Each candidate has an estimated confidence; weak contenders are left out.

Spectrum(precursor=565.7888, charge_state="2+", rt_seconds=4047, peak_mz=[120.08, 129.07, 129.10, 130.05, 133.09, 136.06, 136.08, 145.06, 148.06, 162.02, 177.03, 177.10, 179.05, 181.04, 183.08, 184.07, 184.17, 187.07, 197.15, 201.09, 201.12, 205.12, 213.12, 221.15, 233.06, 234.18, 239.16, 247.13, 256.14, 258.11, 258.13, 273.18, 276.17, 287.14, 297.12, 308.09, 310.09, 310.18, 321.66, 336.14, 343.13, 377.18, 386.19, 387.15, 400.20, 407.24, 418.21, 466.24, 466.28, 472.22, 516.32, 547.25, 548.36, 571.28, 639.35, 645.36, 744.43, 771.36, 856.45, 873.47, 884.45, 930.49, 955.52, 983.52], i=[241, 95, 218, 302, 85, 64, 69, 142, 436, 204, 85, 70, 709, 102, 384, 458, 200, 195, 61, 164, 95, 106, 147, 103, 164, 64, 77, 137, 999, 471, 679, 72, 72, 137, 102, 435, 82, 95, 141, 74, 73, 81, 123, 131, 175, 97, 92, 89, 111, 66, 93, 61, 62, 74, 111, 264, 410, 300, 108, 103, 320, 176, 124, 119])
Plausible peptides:
1. [+42.0106]-SAGEVERLVE - 99%
Monoisotopic mass: 1129.5615 Da
Precursor error: +1.4 ppm
Matched intensity: 36%
Cleavages seen: 9 of 9
Taxon: Mus musculus
Observed mass: 1129.563 Da
Matched peaks: 130.05: b1, 148.06: y1, 183.08: b2-H2O, 201.09: b2, 247.13: y2, 258.11: b3, 377.18: b7-H2O^2, 386.19: b7^2, 387.15: b4, 516.32: y4, 645.36: y5, 744.43: y6, 771.36: b7, 856.45: a8, 873.47: y7, 884.45: b8, 930.49: y8, 955.52: a9, 983.52: b9

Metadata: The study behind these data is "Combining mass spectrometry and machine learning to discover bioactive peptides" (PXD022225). Source organism: Mus musculus. Was there a digestion step? No, the peptides were measured without protease treatment. Fragmentation used: HCD.